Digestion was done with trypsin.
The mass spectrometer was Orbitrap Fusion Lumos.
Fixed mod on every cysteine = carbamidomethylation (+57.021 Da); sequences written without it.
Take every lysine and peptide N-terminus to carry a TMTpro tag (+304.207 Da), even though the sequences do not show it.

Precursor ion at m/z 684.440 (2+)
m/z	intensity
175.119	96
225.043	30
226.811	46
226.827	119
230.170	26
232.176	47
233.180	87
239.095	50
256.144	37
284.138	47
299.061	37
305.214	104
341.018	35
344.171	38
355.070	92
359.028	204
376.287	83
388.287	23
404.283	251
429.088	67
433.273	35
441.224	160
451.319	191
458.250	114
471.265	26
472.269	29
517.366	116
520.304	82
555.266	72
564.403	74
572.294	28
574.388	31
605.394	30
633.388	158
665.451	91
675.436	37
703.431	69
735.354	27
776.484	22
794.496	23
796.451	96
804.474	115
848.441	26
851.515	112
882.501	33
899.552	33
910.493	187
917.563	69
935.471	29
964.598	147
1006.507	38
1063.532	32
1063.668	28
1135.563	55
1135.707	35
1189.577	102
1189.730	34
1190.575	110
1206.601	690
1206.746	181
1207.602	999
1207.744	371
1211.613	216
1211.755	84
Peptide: VLGETIK (prob. 99%)
PTMs: only the fixed ones; Formula: C50[13C]14H112N10[15N]4O17; Cleavages seen: 6 of 6; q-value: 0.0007; Observed mass: 1366.865 Da; Residues whose order the peaks leave open: none
What each peak is:
  305.214 cleaved tag
  376.287 a1
  404.283 b1
  451.319 y1
  517.366 b2
  564.403 y2
  574.388 b3
  665.451 y3
  675.436 precursor-H2O²⁺
  703.431 b4
  776.484 y4-H2O
  794.496 y4
  804.474 b5
  851.515 y5
  899.552 b6-H2O
  917.563 b6
  964.598 y6
Apparently also in the isolation window: GASIYNPWR, 2+, precursor 684.37. Ions: y1 175.119, b2 433.273, y3 458.250, b3 520.304, y4 572.294, b4 633.388, y5 735.354, b5 796.451, y6 848.441, b6 910.493, y7 935.471, y8 1006.507